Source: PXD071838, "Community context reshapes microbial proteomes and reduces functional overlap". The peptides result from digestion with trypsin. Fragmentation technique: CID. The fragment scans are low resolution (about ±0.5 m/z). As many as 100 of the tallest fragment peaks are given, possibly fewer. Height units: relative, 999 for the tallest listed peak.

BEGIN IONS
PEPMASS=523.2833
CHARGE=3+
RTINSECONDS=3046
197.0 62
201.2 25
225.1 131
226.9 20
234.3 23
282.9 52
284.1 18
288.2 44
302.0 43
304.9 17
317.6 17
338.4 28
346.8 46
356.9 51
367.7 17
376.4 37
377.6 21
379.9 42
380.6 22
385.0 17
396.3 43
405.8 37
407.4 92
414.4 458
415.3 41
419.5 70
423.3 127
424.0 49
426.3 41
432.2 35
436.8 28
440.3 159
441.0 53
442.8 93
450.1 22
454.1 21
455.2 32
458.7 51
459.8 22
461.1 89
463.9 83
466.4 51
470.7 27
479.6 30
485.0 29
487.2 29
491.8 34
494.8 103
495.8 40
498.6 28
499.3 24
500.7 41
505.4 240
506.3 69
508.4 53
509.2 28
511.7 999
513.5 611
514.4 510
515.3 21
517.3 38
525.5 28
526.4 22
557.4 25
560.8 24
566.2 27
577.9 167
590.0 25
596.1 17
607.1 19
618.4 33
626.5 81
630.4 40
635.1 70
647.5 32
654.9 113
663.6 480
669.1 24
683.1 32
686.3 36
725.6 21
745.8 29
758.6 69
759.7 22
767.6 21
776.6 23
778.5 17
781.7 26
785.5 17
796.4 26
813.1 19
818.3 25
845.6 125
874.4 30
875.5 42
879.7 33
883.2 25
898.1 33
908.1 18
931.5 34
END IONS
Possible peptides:
#1 EIGNEVLTVEHLSK, probability 98%
Chemical formula: C68H114N18O24 | Monoisotopic mass: 1566.8253 Da | Error: +1.7 ppm | From protein: ATPase components of ABC transporters with duplicated ATPase domains (SAMN02745229_00952, A0A1M5W8L7) | Protein positions: 314-327
Peak assignments:
407.4  y7++
463.9  y8++
513.5  y9++
577.9  y10++
663.6  y12++
442.8  y12+++
414.4  b4
225.1  b2-H2O
415.3  b4 iso1